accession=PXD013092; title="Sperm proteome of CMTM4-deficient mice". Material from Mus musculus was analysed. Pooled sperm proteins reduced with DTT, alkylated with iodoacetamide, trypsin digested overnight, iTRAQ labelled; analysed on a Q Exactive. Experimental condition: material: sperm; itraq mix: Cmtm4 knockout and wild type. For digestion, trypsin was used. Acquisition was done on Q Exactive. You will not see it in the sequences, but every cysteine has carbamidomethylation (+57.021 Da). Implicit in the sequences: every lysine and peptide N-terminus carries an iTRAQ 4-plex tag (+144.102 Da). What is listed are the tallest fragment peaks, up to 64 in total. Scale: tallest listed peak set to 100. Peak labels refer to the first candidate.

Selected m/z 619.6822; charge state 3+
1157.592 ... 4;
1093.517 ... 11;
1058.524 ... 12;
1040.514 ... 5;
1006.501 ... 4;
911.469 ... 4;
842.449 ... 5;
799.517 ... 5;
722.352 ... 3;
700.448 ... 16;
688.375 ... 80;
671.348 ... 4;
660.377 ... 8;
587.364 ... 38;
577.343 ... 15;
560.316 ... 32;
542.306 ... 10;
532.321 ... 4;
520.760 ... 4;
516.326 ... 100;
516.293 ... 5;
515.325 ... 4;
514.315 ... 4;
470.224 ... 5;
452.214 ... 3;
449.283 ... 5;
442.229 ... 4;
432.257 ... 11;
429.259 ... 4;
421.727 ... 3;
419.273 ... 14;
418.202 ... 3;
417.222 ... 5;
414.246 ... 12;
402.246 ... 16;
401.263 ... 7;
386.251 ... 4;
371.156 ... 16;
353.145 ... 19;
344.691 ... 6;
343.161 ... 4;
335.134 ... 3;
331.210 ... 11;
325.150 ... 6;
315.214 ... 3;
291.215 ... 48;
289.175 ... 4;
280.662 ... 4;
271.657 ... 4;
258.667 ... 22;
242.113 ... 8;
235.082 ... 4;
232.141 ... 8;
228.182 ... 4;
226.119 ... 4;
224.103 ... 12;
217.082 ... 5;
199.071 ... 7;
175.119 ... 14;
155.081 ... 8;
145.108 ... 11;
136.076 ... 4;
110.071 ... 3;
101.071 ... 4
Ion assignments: 291.215 is y1 +K | 419.273 is y2 +Q | 516.326 is y3 +P | 258.667 is y3++ | 587.364 is y4 +A | 700.448 is y5 +I | 799.517 is y6 +V | 232.141 is b1 +S | 331.210 is b2 +V | 432.257 is b3 +T | 560.316 is b4 +Q | 688.375 is b5 +Q | 842.449 is b7 +PG | 1058.524 is b9 +SE | 1157.592 is b10 +V | 401.263 is y2-H2O | 402.246 is y2-NH3 | 414.246 is b3-H2O | 542.306 is b4-H2O | 671.348 is b5-NH3 | 911.469 is b8-H2O | 1040.514 is b9-H2O | 532.321 is a4 | 660.377 is a5 | 155.081 is internal-PG | 199.071 is internal-SE-H2O | 217.082 is internal-SE | 224.103 is internal-PGS-H2O | 226.119 is internal-QP | 242.113 is internal-PGS | 371.156 is internal-PGSE | 470.224 is internal-PGSEV | 101.071 is Q immonium | 145.108 is intact tag
What it could be:
1) SVTQQPGSEVIAPQK, probability 99%
Mods: only the fixed ones; Calculated monoisotopic mass: 1856.0247 Da; Precursor mass error: +0.0 ppm; Intensity explained: 78%; Organism: Mus musculus; Measured neutral mass: 1856.025 Da